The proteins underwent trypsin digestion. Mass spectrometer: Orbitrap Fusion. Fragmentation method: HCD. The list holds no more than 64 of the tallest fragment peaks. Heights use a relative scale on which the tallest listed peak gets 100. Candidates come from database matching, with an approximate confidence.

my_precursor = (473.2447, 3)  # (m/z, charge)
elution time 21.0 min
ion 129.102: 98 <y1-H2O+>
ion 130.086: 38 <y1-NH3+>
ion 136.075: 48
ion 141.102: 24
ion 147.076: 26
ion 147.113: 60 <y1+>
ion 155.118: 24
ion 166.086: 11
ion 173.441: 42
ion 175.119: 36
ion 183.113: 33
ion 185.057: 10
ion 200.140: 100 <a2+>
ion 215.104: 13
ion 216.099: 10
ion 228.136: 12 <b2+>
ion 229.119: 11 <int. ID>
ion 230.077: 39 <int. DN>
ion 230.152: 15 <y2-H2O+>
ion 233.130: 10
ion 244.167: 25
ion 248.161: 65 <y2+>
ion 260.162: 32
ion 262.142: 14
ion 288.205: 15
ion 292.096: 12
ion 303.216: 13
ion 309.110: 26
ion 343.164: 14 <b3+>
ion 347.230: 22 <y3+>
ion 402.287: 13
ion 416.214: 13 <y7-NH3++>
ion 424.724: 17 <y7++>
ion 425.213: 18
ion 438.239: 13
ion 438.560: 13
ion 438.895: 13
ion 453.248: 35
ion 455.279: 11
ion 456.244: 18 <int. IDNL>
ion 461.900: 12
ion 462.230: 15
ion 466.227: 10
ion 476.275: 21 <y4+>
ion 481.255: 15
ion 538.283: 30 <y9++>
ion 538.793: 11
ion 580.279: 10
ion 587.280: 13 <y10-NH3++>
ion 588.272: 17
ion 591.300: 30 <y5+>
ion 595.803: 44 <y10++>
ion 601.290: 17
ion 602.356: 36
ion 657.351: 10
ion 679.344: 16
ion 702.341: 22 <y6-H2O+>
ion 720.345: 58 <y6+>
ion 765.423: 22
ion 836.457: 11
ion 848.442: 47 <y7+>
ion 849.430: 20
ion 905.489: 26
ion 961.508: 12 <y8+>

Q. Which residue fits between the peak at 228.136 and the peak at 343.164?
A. Spacing 115.028 -> aspartate (D), residue mass 115.027.

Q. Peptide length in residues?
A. 12 residues.

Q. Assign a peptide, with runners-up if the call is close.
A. NIDNLKEDEVTK (almost certain)

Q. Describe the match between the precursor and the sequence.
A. The expected m/z is 473.2438, making the error +1.9 ppm.

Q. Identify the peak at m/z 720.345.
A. The m/z 720.345 peak is y6+, meaning the last 6 residues (EDEVTK), charge 1+.

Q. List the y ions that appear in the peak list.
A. y1, y2, y3, y4, y5, y6, y7, y8, y9 and y10.

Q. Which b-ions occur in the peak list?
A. b2 and b3.